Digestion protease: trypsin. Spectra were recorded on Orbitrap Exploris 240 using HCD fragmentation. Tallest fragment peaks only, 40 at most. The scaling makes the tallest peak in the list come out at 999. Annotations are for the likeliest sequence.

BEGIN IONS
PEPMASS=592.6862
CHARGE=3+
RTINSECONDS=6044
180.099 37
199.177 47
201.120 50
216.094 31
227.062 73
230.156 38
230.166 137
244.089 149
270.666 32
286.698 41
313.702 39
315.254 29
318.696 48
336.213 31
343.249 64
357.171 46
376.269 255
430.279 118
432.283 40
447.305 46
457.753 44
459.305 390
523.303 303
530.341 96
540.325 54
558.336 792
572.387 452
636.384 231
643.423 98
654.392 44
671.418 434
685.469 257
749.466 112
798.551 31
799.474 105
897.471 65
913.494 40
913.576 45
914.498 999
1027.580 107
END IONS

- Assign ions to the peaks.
  376.269 → y1 +K(+229.16)
523.303 → y2 +M(+15.99)
636.384 → y3 +L
318.696 → y3^2+
749.466 → y4 +L
343.249 → b1 +(+229.16)-L
430.279 → b2 +S
558.336 → b3 +Q
671.418 → b4 +I
799.474 → b5 +Q
914.498 → b6 +D
1027.580 → b7 +I
459.305 → y2-CH4SO
572.387 → y3-CH4SO
286.698 → y3-CH4SO^2+
685.469 → y4-CH4SO
798.551 → y5-CH4SO
913.576 → y6-CH4SO
540.325 → b3-H2O
654.392 → b4-NH3
897.471 → b6-NH3
315.254 → a1
530.341 → a3
643.423 → a4
216.094 → internal-SQ
244.089 → internal-QD
357.171 → internal-IQD
230.166 → tag ion

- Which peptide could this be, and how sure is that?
  * (+229.16)-LSQIQDILLM(+15.99)K(+229.16) [99%]

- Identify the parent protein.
  Nesprin-1 (Syne1, Q6ZWR6), residues 2662 to 2672.

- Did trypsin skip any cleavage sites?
  It has none.

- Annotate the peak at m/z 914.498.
  m/z 914.498 is b6: the first 6 residues (LSQIQD), charge 1+.

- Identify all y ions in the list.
  y1, y2, y3 and y4.